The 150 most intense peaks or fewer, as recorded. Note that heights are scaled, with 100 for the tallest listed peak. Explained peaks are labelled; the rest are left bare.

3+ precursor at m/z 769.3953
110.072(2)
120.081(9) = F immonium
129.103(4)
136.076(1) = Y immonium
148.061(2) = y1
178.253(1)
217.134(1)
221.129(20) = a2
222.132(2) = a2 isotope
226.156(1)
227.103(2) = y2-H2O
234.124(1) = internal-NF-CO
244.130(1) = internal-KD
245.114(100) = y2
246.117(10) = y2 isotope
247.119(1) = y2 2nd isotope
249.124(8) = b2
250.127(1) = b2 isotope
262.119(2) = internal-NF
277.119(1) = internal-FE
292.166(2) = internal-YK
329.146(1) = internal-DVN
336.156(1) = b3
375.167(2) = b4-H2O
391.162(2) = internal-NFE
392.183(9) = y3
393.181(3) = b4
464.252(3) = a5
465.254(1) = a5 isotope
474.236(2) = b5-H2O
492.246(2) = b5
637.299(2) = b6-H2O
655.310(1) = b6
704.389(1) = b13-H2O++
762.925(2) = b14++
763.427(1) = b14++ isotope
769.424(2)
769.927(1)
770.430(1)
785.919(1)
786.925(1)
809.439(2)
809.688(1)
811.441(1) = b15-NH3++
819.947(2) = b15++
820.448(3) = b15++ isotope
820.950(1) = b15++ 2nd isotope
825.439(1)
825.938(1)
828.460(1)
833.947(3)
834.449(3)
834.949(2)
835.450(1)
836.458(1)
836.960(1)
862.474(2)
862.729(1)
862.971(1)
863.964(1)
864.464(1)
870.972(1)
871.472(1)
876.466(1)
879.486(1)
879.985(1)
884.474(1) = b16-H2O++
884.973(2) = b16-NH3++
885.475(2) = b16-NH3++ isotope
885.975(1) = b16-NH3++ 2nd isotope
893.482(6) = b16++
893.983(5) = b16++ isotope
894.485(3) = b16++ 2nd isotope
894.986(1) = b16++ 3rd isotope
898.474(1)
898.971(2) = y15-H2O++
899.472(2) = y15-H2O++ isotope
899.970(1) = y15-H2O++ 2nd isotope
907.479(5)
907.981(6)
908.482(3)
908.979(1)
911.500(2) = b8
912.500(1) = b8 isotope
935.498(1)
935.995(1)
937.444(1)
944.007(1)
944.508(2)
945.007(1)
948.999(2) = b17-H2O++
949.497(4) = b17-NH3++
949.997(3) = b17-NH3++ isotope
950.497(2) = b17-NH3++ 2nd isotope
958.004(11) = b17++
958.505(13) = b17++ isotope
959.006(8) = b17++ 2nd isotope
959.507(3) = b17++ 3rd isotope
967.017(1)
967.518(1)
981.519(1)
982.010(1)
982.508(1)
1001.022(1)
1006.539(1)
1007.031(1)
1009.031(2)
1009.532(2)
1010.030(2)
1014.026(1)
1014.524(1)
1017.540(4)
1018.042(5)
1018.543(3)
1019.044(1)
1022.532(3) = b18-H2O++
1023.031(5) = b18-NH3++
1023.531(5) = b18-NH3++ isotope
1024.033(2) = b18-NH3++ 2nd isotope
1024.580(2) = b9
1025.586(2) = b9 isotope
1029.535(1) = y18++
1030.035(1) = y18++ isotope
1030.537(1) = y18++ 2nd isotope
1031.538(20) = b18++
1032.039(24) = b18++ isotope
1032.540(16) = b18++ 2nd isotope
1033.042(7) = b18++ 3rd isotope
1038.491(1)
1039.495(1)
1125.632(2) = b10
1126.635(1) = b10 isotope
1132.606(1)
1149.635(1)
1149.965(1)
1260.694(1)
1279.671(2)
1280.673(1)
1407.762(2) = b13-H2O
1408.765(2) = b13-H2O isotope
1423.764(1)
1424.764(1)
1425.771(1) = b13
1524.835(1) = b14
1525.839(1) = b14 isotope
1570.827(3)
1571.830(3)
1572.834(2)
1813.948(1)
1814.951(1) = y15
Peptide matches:
- TFSGVYKKLTGKDVNFEFPE | 99%
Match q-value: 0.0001 | Protein: Small ribosomal subunit protein eS7 (RPS7, P62081) | Organism: Homo sapiens | Measured neutral mass: 2305.164 Da

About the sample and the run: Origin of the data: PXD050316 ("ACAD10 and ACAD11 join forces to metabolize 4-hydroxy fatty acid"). The specimen is from Homo sapiens. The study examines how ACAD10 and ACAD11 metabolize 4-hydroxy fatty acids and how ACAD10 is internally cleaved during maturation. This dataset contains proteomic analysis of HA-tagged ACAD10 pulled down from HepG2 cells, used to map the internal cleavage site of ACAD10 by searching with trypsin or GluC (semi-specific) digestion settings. HA/SBP-tagged ACAD10 affinity-purified from HepG2 lysate with anti-HA or streptavidin beads; S-Trap digestion with trypsin/LysC; nano-LC reversed-phase C18 gradient; Orbitrap Fusion Lumos DDA with HCD, Orbitrap MS1/MS2; Proteome Discoverer Sequest search. Conditions of this sample: material: cell lysate affinity pull-down; extract: anti-HA pull-down. Cleaved with Glu-C. Fragmentation by HCD; spectra measured on Orbitrap Fusion Lumos.